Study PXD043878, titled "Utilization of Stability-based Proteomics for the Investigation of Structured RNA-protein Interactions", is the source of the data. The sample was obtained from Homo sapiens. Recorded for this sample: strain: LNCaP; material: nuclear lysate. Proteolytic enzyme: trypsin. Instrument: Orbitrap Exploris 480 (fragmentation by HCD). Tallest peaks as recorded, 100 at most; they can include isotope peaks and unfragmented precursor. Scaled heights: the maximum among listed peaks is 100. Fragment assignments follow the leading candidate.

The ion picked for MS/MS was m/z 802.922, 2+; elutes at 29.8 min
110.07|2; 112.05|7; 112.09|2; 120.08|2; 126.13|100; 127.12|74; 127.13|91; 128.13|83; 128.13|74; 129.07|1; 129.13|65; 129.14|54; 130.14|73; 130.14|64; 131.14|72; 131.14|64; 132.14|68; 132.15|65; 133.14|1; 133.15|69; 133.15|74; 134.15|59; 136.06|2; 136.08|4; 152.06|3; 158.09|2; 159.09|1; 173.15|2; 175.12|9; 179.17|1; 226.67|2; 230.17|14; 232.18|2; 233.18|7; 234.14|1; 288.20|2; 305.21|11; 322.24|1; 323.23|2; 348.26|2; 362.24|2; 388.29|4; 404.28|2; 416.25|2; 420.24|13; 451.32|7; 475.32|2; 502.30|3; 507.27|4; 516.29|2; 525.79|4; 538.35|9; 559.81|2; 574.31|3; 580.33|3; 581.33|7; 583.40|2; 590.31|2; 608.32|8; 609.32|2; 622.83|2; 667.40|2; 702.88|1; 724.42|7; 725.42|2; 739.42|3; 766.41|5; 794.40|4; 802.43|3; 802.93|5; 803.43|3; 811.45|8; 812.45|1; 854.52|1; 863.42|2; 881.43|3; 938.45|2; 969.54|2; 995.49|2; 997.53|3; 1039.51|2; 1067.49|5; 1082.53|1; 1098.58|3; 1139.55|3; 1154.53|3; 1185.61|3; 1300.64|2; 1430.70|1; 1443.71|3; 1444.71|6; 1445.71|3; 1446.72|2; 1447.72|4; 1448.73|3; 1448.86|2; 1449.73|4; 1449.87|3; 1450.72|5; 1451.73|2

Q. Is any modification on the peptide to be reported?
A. Yes. On the peptide: a TMTpro tag on the N-terminus, deamidation on N1 and a TMTpro tag on K9.

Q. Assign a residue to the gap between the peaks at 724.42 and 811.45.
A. Measured gap 87.03 versus residue mass 87.03: a match to serine (S).

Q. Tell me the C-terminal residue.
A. Lysine, symbol K.

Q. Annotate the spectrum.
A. 451.32 [y1 +K(tmtpro)], 538.35 [y2 +S], 667.40 [y3 +E], 724.42 [y4 +G], 811.45 [y5 +S], 997.53 [y6 +W], 1098.58 [y7 +T], 1185.61 [y8 +S], 420.24 [b1 +(tmtpro)-N(deam)], 507.27 [b2 +S], 608.32 [b3 +T], 794.40 [b4 +W], 881.43 [b5 +S], 938.45 [b6 +G], 1067.49 [b7 +E], 1154.53 [b8 +S], 590.31 [b3-H2O], 863.42 [b5-H2O], 580.33 [a3], 766.41 [a4], 1039.51 [a7], 802.93 [p++], 159.09 [imm W], 305.21 [whole tag], 126.13 [reporter ion], 127.12 [reporter ion], 127.13 [reporter ion], 128.13 [reporter ion], 128.13 [reporter ion], 129.13 [reporter ion], 129.14 [reporter ion], 130.14 [reporter ion], 130.14 [reporter ion], 131.14 [reporter ion], 131.14 [reporter ion], 132.14 [reporter ion], 132.15 [reporter ion], 133.14 [reporter ion], 133.15 [reporter ion], 133.15 [reporter ion], 134.15 [reporter ion], 609.32 [b3 M+1], 725.42 [y4 M+1], 803.43 [p++ M+1], 812.45 [y5 M+1]

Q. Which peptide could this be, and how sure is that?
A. (tmtpro)-N(deam)STWSGESK(tmtpro)
P(correct): 99%

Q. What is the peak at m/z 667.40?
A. That peak, m/z 667.40, is y3: the last 3 residues (ESK), charge 1+.

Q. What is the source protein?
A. Nucleolin (NCL, P19338), residues 478 to 486.